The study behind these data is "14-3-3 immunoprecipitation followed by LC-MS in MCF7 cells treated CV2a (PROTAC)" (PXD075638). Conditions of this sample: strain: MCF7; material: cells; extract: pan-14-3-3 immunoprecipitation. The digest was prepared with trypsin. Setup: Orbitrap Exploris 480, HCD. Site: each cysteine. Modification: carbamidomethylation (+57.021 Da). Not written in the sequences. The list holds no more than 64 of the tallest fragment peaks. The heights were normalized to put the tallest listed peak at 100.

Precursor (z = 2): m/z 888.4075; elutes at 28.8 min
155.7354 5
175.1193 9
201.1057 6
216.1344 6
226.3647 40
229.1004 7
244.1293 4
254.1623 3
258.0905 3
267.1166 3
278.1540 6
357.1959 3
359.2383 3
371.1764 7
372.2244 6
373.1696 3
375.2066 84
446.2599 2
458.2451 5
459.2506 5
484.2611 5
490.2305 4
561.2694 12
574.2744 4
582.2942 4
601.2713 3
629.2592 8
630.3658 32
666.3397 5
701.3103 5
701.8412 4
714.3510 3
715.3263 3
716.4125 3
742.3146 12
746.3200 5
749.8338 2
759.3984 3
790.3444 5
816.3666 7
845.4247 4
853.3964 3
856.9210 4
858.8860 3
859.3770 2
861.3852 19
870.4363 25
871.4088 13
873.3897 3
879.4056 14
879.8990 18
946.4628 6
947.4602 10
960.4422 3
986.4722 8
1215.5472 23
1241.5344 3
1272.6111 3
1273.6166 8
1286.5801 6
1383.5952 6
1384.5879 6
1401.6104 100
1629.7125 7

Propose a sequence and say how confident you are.
RPASMGSEGLGGDADPMK
Conf.: almost certain, 99%

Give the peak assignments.
- 278.1540: y2
- 375.2066: y3
- 490.2305: y4
- 561.2694: y5
- 790.3444: y8
- 960.4422: y10
- 254.1623: b2
- 816.3666: b8
- 873.3897: b9
- 986.4722: b10
- 1215.5472: b13
- 1286.5801: b14
- 1401.6104: b15
- 701.3103: b15++
- 749.8338: b16++
- 1629.7125: b17
- 357.1959: y3-H2O
- 1383.5952: b15-H2O
- 1384.5879: b15-NH3
- 879.4056: precursor-H2O++
- 879.8990: precursor-NH3++
- 201.1057: int(PM-CO)
- 229.1004: int(PM)